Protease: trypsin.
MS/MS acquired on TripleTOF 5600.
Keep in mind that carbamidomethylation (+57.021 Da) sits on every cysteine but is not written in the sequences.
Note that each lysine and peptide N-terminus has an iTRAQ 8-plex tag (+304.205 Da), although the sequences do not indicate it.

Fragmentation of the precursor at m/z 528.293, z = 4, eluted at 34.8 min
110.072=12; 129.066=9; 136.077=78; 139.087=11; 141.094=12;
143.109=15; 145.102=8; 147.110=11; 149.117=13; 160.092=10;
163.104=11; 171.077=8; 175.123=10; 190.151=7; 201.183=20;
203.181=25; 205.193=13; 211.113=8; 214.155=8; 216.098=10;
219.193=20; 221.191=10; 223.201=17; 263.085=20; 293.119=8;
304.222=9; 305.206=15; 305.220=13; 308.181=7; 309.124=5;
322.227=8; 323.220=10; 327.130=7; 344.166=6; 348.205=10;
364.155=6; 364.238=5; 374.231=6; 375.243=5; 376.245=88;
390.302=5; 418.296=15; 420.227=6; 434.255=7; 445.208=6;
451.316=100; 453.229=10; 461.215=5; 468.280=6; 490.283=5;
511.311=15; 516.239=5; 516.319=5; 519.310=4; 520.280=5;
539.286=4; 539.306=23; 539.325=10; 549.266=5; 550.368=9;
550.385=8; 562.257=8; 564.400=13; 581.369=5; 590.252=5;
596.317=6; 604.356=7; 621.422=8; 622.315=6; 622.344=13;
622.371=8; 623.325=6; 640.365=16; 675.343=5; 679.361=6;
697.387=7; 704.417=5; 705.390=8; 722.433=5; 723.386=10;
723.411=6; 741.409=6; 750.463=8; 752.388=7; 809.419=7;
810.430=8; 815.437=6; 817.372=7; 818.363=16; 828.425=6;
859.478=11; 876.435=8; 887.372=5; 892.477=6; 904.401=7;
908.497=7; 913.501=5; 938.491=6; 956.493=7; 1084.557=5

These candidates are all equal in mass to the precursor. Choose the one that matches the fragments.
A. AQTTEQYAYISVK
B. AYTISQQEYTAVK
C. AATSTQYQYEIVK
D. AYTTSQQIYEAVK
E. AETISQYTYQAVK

D, sequence AYTTSQQIYEAVK. In terms of matched b and y ions, the counts are 3 for A, 7 for B, 3 for C, 11 for D and 5 for E.

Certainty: very strong
Fragment matches: 136.077 (imm. Y) | 376.245 (b1) | 451.316 (y1) | 511.311 (a2) | 539.306 (b2) | 550.385 (y2) | 621.422 (y3) | 622.344 (b3-H2O) | 640.365 (b3) | 723.386 (b4-H2O) | 741.409 (b4) | 750.463 (y4) | 810.430 (b5-H2O) | 828.425 (b5) | 938.491 (b6-H2O) | 956.493 (b6) | 1084.557 (b7)